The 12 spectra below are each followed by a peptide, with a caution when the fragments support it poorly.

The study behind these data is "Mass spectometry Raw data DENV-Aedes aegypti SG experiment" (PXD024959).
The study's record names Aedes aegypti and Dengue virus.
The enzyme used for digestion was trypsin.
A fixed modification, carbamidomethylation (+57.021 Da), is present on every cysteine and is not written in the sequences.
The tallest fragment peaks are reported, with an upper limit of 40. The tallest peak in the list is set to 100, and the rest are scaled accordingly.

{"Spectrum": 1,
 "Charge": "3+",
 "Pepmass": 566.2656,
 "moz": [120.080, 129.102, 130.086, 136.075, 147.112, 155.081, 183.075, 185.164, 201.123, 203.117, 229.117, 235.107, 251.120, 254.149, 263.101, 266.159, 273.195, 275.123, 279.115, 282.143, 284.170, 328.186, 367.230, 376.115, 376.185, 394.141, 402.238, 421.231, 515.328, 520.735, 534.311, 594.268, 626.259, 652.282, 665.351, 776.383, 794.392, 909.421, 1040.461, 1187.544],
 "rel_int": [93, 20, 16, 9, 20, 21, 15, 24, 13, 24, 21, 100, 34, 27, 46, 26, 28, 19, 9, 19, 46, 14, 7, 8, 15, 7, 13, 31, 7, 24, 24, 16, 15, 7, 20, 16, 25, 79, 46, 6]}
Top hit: [Gln->pyro-Glu]-QAVLDFMDEMLHHK
Est. probability: 0.99
Modified residues: cyclisation to pyroglutamate on the N-terminus | Error: +0.0 ppm | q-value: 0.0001 | Precursor neutral mass: 1695.775 Da
Fragment ions:
120.08	immonium F
129.10	y1-H2O
130.09	y1-NH3
147.11	y1
155.08	a2
183.08	b2
201.12	internal LD-CO
229.12	internal LD
235.11	internal DF-CO
251.12	internal FM-CO
254.15	a3
263.10	internal DF
266.16	y2-H2O
275.12	internal HH
279.12	internal FM
282.14	b3
284.17	y2
328.19	internal VLD
376.12	internal MDE
376.19	internal LDF
394.14	internal DFM
421.23	y3
520.74	y8 2+
534.31	y4
594.27	y9 2+
665.35	y5
776.38	y6-H2O
794.39	y6
909.42	y7
1040.46	y8

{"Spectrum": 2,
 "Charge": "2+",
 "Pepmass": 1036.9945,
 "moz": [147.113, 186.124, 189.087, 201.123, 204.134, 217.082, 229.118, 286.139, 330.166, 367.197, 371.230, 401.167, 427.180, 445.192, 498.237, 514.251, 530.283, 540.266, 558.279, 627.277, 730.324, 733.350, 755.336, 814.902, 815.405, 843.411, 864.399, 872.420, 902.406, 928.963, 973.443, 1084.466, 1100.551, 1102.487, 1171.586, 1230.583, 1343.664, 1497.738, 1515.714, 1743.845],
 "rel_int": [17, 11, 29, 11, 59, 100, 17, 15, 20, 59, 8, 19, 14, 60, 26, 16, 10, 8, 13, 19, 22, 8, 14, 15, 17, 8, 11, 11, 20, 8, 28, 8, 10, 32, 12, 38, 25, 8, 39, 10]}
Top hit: SEIDLGDIKEAFQEMYGK
Est. probability: 0.99
Modified residues: none | Error: -1.3 ppm | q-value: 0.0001 | Precursor neutral mass: 2071.974 Da
Fragment ions:
147.11	y1
186.12	y2-H2O
189.09	a2
201.12	internal ID-CO
204.13	y2
217.08	b2
229.12	internal ID
286.14	internal DLG
330.17	b3
367.20	y3
371.23	internal IKE
401.17	internal DLGD
427.18	b4-H2O
445.19	b4
498.24	y4
530.28	a5
540.27	b5-H2O
558.28	b5
627.28	y5
730.32	b7
755.34	y6
814.90	y14 2+
815.41	y14 2+ 13C
843.41	b8
872.42	y15 2+
902.41	y7
928.96	y16 2+
973.44	y8
1084.47	y9-H2O
1100.55	b10
1102.49	y9
1171.59	b11
1230.58	y10
1343.66	y11
1515.71	y13

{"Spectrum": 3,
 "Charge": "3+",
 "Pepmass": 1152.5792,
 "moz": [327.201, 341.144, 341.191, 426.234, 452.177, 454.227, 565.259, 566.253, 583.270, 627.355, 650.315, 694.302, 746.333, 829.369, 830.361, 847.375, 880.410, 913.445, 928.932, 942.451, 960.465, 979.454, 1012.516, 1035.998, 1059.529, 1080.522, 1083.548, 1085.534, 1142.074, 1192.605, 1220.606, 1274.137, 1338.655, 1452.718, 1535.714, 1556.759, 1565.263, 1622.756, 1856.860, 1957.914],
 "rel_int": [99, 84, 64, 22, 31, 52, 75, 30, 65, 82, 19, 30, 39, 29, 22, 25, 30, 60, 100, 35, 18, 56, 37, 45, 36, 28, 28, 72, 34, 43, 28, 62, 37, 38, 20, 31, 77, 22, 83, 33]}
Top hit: VVQPENLEYTIVITPHSGEEHAVGNDTGKHGK
Est. probability: 0.99
Modified residues: none | Error: +1.2 ppm | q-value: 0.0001 | Precursor neutral mass: 3454.716 Da
Fragment ions:
327.20	b3
341.14	internal PEN
341.19	y3
454.23	internal VQPE
583.27	internal PENLE
627.36	y6
650.32	b6-NH3
746.33	internal PENLEY
880.41	y17 2+
913.45	y9
928.93	y18 2+
979.45	y19 2+
1012.52	y10
1036.00	y20 2+
1083.55	y11
1085.53	y21 2+
1142.07	y22 2+
1192.61	y23 2+
1220.61	y12
1274.14	y24 2+
1338.66	y25 2+
1535.71	y15
1556.76	y29-NH3 2+
1565.26	y29 2+
1622.76	y16
1856.86	y18
1957.91	y19

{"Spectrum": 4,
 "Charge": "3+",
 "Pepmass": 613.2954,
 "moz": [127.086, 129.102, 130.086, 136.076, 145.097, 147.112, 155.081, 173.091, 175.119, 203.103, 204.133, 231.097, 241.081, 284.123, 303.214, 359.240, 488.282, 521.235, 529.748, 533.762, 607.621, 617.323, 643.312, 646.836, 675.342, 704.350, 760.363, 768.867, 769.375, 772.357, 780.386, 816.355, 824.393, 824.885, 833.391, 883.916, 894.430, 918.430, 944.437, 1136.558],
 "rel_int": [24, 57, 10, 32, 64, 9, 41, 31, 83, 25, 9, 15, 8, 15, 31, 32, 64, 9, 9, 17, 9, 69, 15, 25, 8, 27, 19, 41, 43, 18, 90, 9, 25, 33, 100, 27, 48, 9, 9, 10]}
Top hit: ATEEDRNKNYEEALR
Est. probability: 0.99
Modified residues: none | Error: +2.3 ppm | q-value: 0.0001 | Precursor neutral mass: 1836.864 Da
Fragment ions:
136.08	immonium Y
145.10	a2
155.08	b2-H2O
173.09	b2
175.12	y1
203.10	internal TE-CO
231.10	internal TE
284.12	b3-H2O
359.24	y3
488.28	y4
521.24	b9-NH3 2+
529.75	b9 2+
607.62	p-NH3 3+
617.32	y5
646.84	y10 2+
704.35	y11 2+
760.36	y12-NH3 2+
768.87	y12 2+
769.38	y12 2+ 13C
780.39	y6
816.36	b7
824.39	y13-H2O 2+
824.89	y13-NH3 2+
833.39	y13 2+
883.92	y14 2+
894.43	y7
944.44	b8
1136.56	y9

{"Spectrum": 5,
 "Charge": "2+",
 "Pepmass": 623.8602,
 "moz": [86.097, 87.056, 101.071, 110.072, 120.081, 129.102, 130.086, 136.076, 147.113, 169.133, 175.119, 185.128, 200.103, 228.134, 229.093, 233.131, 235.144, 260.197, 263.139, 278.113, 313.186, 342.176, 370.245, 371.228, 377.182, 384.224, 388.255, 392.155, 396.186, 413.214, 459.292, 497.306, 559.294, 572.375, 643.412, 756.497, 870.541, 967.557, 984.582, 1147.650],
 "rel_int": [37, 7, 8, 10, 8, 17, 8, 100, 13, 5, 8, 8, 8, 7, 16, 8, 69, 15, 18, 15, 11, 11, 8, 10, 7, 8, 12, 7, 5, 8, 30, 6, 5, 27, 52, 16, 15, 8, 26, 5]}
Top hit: VYNNLALAQLK
Est. probability: 0.99
Modified residues: none | Error: -1.8 ppm | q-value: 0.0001 | Precursor neutral mass: 1245.706 Da
Fragment ions:
86.10	immonium L/I
87.06	immonium N
101.07	immonium Q
129.10	y1-H2O
130.09	y1-NH3
136.08	immonium Y
147.11	y1
185.13	internal LA
200.10	internal AQ
228.13	internal NL
229.09	internal NN
235.14	a2
260.20	y2
263.14	b2
278.11	internal YN
313.19	internal LAQ
342.18	internal NNL
370.25	y3-H2O
371.23	y3-NH3
377.18	b3
384.22	internal ALAQ
388.26	y3
392.16	internal YNN
413.21	internal NNLA
459.29	y4
572.38	y5
643.41	y6
756.50	y7
870.54	y8
967.56	y9-NH3
984.58	y9
1147.65	y10

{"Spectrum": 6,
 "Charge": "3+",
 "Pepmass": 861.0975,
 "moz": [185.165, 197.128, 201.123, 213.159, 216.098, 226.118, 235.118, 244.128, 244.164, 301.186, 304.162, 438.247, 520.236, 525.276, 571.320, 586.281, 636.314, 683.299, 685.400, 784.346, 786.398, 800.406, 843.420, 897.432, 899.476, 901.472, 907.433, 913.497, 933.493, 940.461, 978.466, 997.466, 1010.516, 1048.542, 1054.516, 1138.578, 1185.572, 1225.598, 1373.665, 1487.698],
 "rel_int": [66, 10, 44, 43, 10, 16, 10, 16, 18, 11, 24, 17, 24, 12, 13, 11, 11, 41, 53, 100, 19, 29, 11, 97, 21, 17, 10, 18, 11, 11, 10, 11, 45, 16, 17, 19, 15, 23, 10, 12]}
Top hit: VLFDKFTDKDFSQLLTYSEER
Est. probability: 0.99
Modified residues: none | Error: -1.6 ppm | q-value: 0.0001 | Precursor neutral mass: 2580.271 Da
Fragment ions:
185.17	a2
213.16	b2
216.10	internal SQ
244.13	internal DK
304.16	y2
520.24	y4
683.30	y5
784.35	y6
786.40	b13 2+
897.43	y7
899.48	b15 2+
907.43	y15-H2O 2+
1010.52	y8
1138.58	y9
1225.60	y10
1487.70	y12

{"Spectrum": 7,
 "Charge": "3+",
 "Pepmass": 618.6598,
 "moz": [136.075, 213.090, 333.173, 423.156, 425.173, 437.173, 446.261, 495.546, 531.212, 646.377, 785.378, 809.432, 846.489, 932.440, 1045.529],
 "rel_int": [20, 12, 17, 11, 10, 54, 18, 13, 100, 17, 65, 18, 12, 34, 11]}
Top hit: DIRDVADFLYTVLADK
Est. probability: 0.90
Modified residues: none | Error: +0.3 ppm | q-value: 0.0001 | Precursor neutral mass: 1852.958 Da
Fragment ions:
136.08	immonium Y
333.17	y3
446.26	y4
646.38	y6
785.38	b7
809.43	y7
932.44	b8
1045.53	b9

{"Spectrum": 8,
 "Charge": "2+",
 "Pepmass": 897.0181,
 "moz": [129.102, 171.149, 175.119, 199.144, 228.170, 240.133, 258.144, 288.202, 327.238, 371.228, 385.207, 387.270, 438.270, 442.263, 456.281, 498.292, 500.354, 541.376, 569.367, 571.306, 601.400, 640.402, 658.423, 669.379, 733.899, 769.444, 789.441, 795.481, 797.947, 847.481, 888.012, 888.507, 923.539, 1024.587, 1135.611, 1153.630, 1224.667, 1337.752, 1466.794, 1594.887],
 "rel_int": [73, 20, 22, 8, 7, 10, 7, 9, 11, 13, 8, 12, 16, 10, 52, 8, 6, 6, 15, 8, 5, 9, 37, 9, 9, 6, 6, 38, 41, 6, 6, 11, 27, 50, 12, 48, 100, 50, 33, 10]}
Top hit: VVKEIAETQHGTIVIR
Est. probability: 0.99
Modified residues: none | Error: +0.5 ppm | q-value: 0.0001 | Precursor neutral mass: 1792.022 Da
Fragment ions:
171.15	a2
175.12	y1
199.14	b2
228.17	internal VK
240.13	internal KE-H2O
258.14	internal KE
288.20	y2
327.24	b3
371.23	internal KEI
387.27	y3
438.27	b4-H2O
442.26	internal KEIA
456.28	b4
500.35	y4
569.37	b5
601.40	y5
640.40	b6
658.42	y6
669.38	y12 2+
733.90	y13 2+
769.44	b7
789.44	y14-NH3 2+
795.48	y7
797.95	y14 2+
847.48	y15 2+
888.01	p-H2O 2+
888.51	p-NH3 2+
923.54	y8
1024.59	y9
1135.61	b10
1153.63	y10
1224.67	y11
1337.75	y12
1466.79	y13
1594.89	y14

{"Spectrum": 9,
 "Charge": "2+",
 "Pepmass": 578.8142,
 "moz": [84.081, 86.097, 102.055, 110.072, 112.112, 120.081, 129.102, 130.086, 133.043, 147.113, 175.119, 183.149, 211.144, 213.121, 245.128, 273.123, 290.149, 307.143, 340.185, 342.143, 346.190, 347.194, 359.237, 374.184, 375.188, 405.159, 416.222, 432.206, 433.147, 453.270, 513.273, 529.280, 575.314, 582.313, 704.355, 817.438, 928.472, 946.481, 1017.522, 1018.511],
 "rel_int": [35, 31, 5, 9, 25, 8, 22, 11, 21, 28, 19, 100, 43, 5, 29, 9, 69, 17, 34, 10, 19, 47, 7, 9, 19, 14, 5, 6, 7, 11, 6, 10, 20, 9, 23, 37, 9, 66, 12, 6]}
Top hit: LPELQESNVK
Est. probability: 0.85
Other contenders: another sequence or form (confidence 0.15)
Modified residues: none | Error: +0.3 ppm | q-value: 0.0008 | From protein: Uncharacterized protein (110679690, A0A6I8TYB5) | Location: 29-38 | Species: Aedes aegypti | Precursor neutral mass: 1155.614 Da
Fragment ions:
84.08	immonium K-NH3
86.10	immonium L/I
102.06	immonium E
129.10	y1-H2O
130.09	y1-NH3
147.11	y1
183.15	a2
211.14	b2
340.19	b3
453.27	b4
704.36	y6
817.44	y7
928.47	y8-H2O
946.48	y8

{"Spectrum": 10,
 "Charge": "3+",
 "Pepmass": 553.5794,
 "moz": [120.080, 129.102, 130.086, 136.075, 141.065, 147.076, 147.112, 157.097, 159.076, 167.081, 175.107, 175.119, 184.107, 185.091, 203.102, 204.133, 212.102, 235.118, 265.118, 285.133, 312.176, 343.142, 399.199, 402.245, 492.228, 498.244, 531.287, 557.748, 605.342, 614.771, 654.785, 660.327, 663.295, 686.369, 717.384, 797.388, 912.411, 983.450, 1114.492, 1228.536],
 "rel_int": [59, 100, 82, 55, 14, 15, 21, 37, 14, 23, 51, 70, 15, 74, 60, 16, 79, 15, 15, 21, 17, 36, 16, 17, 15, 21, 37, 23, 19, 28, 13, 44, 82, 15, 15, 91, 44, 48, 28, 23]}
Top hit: TTMPNMADHEEVQR
Est. probability: 0.99
Modified residues: none | Error: -1.5 ppm | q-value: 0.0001 | Precursor neutral mass: 1657.716 Da
Fragment ions:
175.11	a2
175.12	y1
184.11	internal PN-CO
185.09	b2-H2O
203.10	b2
212.10	internal PN
343.14	internal MPN
399.20	y6 2+
402.25	y3
492.23	y8 2+
531.29	y4
557.75	y9 2+
614.77	y10 2+
654.79	y11-NH3 2+
660.33	y5
663.30	y11 2+
797.39	y6
912.41	y7
983.45	y8
1114.49	y9
1228.54	y10

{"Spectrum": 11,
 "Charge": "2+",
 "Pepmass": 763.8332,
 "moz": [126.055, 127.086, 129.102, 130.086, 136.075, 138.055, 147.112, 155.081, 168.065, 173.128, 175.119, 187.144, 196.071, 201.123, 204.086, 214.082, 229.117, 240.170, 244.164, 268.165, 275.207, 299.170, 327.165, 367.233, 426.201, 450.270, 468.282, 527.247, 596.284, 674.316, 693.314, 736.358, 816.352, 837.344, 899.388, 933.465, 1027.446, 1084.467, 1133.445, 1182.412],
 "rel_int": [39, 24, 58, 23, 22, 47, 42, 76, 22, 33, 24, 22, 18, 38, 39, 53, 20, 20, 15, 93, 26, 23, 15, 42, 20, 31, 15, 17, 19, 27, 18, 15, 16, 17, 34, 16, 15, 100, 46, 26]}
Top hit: GSMSCASSVAEDLGR
Est. probability: 0.60
Other contenders: another sequence or form (confidence 0.40)
Precursor neutral mass: 1525.652 Da
Fragment ions:
175.12	y1
933.47	y9

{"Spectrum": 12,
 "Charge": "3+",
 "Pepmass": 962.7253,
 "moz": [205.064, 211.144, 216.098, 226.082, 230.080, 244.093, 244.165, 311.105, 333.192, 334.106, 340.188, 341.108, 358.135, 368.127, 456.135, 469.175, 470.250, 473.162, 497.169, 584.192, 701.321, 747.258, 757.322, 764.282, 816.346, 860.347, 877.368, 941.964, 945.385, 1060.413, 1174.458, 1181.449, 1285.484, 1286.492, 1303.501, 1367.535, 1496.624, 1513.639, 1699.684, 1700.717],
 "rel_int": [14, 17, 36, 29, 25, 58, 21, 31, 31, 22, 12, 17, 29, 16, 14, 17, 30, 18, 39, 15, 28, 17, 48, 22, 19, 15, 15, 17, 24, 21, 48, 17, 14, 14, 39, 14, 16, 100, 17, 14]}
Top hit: NENDQYIYM[Oxidation]GEPLENDEDCAHWK
Est. probability: 0.99
Modified residues: oxidation on M9 | Error: -0.1 ppm | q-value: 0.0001 | Precursor neutral mass: 2885.154 Da
Fragment ions:
205.06	internal M[Oxidation]G
211.14	internal PL
216.10	a2
226.08	b2-H2O
244.09	b2
311.11	internal YM[Oxidation]
333.19	y2
334.11	internal M[Oxidation]GE
340.19	internal EPL
341.11	b3-NH3
358.14	b3
368.13	internal YM[Oxidation]G
456.14	b4-NH3
470.25	y3
473.16	b4
497.17	internal YM[Oxidation]GE
584.19	b5-NH3
701.32	y5
747.26	b6-NH3
757.32	y12 2+
764.28	b6
816.35	y6
860.35	b7-NH3
877.37	b7
945.39	y7
1060.41	y8
1174.46	y9
1285.48	y10-H2O
1286.49	y10-H2O 13C
1303.50	y10
1513.64	y12